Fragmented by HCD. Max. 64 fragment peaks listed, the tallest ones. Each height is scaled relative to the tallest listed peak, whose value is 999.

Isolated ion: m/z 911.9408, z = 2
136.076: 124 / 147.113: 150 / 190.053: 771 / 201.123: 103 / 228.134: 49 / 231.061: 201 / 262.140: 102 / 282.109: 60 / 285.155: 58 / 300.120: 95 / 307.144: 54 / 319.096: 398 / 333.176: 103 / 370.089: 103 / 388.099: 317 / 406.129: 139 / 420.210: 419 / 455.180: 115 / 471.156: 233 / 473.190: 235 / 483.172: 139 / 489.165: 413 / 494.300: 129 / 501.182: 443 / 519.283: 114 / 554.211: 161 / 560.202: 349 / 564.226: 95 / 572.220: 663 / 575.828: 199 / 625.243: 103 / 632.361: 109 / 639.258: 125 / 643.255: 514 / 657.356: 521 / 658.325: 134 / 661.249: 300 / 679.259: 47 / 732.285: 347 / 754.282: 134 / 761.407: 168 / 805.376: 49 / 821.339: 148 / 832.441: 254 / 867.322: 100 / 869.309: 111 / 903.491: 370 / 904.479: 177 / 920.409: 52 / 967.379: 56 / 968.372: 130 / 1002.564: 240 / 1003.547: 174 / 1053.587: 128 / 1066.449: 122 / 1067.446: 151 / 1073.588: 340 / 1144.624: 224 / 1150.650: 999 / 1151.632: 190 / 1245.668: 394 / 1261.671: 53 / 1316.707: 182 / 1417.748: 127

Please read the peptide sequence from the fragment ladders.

The precursor appears at m/z 911.9408 with charge 2+; its neutral mass is 1821.867 Da.

y ladder, starting at 19.018 for water plus a proton, read from the C-terminus:
y1 147.113: +128.095 = K
y2 262.140: +115.027 = D
y3 333.176: +71.036 = A
y4 420.210: +87.034 = S
y5 519.283: +99.073 = V
y6 632.361: +113.078 = L/I
y7 761.407: +129.046 = E
y8 832.441: +71.034 = A
y9 903.491: +71.050 = A
y11 1073.588: +170.097 = tentatively A + V, or G + L/I, order unknown
y12 1144.624: +71.036 = A
y13 1245.668: +101.044 = T
y14 1316.707: +71.039 = A
y15 1417.748: +101.041 = T
From the last y ion to the intact peptide (MH+): 405.13 = a gap, left open

Stepping through the b ions from the N-terminus, beginning from a proton (1.007):
b1 190.053: +189.046 = M(+15.99) with the terminal +42.01
b2 319.096: +129.043 = E
b3 406.129: +87.033 = S
b? 679.259: +273.130 = tentatively C(+57.02) + L/I, or S + W, order unknown
b? 821.339: +142.080 = tentatively A + A
b? 920.409: +99.070 = V

Across the two ladders, b 821.339 to the complement of y 1073.588: 71.05 = A

It matches (+42.01)-M(+15.99)ESTATAAVAAELVSADK, which is 1821.867 Da by calculation. The ladders do not distinguish L from I.

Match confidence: 99%
Interpreted peaks:
147.113,y1
262.140,y2
333.176,y3
420.210,y4
519.283,y5
632.361,y6
761.407,y7
832.441,y8
903.491,y9
1073.588,y11
1144.624,y12
1245.668,y13
1316.707,y14
1417.748,y15
190.053,b1
319.096,b2
406.129,b3
679.259,b6
821.339,b8
920.409,b9
489.165,b4-H2O
560.202,b5-H2O
661.249,b6-H2O
732.285,b7-H2O